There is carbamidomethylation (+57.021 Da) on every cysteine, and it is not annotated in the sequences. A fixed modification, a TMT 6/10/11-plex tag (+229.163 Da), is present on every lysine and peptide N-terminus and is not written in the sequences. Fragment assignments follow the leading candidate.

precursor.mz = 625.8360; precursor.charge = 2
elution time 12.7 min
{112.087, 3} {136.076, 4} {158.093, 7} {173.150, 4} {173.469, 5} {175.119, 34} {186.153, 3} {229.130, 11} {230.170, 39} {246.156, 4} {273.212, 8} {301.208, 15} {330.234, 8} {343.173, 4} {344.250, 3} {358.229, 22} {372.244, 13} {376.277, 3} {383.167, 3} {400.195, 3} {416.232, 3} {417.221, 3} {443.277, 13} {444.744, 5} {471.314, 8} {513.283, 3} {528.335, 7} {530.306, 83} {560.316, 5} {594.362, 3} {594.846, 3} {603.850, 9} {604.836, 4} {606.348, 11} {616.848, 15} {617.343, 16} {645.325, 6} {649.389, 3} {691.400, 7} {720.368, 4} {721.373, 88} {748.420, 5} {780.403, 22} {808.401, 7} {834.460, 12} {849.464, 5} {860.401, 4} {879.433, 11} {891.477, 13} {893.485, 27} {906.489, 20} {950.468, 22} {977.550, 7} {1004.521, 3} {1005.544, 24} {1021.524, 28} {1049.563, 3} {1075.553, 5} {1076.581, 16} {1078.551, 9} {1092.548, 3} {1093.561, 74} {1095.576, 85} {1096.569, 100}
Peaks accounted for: b5 at 721.37; y5 at 530.31; whole tag at 230.17; y1 at 175.12; y9 at 950.47; b1 at 301.21; b7 at 891.48; b3 at 443.28; b2 at 372.24; b6 at 834.46; y2-NH3 at 229.13; y8 at 879.43; b4 at 606.35; a1 at 273.21; y1-NH3 at 158.09; y7 at 808.40; y6 at 645.33; y3-NH3 at 343.17; immonium Y at 136.08; y2 at 246.16; a2 at 344.25; y5-NH3 at 513.28; y4 at 417.22; immonium R-NH3 at 112.09; y4-NH3 at 400.20
ID: AAAYDLGNAR (99%)
Molecular formula: C51[13C]4H88N15[15N]O17
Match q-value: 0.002
Species: Chlamydomonas reinhardtii
Neutral mass: 1249.657 Da

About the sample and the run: Taxonomy: Chlamydomonas reinhardtii. The study examines extracellular vesicles released by the green microalga Chlamydomonas reinhardtii at different growth stages and under nitrogen depletion. EV proteomes were compared across logarithmic growth, nitrogen depletion and plateau (stationary) stage cultures, each in triplicate. Sample details: material: extracellular vesicles from culture medium. The digestion used trypsin. For these measurements the instrument was Orbitrap Fusion and fragmentation was done by HCD.